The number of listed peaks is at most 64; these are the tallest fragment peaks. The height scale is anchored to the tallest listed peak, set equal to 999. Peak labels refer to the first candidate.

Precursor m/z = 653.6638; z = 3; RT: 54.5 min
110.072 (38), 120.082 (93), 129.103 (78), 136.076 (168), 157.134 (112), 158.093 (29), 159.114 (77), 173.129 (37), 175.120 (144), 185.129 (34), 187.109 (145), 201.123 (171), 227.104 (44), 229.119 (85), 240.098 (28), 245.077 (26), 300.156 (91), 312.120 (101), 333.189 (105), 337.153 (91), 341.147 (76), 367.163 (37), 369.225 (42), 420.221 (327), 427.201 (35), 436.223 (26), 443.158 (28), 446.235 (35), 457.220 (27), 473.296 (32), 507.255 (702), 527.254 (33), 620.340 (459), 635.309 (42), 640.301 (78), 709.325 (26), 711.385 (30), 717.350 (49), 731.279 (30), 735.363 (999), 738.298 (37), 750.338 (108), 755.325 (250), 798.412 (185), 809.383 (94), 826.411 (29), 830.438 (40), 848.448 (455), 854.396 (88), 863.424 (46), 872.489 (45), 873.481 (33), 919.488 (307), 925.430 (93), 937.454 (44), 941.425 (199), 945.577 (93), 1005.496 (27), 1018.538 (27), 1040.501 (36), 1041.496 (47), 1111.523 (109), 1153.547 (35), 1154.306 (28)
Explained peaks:
y1	175.120
y3	333.189
y4	420.221
y5	507.255
y6	620.340
y7	735.363
y8	848.448
y9	919.488
b2	187.109
b5	527.254
b9	941.425
b10	1040.501
b11	1111.523
y1-NH3	158.093
y7-H2O	717.350
y8-H2O	830.438
a2	159.114
int AI-CO	157.134
int LS-CO	173.129
int AI	185.129
int LS	201.123
int PE	227.104
int ID	229.119
int ED	245.077
int GLE	300.156
int PEN	341.147
int PENGLE	640.301
Match: VSPENGLEDVAIDLSSSAR
Match confidence: high
Mods: none
Formula: C81H135N23O33
Monoisotopic mass: 1957.9593 Da
Precursor error: +5.3 ppm
Bonds covered: 11 of 18
Stretches of unproven order: V1-S2, P3-N5, G6-D9, S17-A18

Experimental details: In terms of species, the sample is from Homo sapiens. Protein digestion was performed with trypsin. Spectra were acquired by HCD fragmentation.